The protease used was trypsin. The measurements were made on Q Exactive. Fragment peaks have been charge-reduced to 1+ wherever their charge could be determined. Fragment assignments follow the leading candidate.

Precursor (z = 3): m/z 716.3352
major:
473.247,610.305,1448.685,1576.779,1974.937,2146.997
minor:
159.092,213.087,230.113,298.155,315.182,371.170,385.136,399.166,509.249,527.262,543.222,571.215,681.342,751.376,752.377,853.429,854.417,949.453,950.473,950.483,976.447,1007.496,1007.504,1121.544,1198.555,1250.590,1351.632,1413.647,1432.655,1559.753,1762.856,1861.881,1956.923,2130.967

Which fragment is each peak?
473.247 [y4+], 610.305 [y5+ +H], 681.342 [y6+ +A], 752.377 [y7+ +A], 853.429 [y8+ +T], 950.483 [y9+ +P], 1007.504 [y10+ +G], 1121.544 [y11+ +N], 1250.590 [y12+ +E], 1351.632 [y13+ +T], 1448.685 [y14+ +P], 1576.779 [y15+ +K], 1762.856 [y16+ +W], 1974.937 [y18+ +PD], 385.136 [b4+], 571.215 [b5+ +W], 1559.753 [y15-NH3+], 1956.923 [y18-H2O+], 543.222 [a5+], 2146.997 [precursor+], 213.087 [int(DP)], 315.182 [int(WK)], 399.166 [int(PDW)], 527.262 [int(PDWK)], 159.092 [W immonium]

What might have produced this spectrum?
GDPDWKPTENGPTAAHPNSR
Assignment confidence: high

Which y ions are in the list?
y4, y5, y6, y7, y8, y9, y10, y11, y12, y13, y14, y15, y16 and y18.

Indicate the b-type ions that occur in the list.
b4 and b5.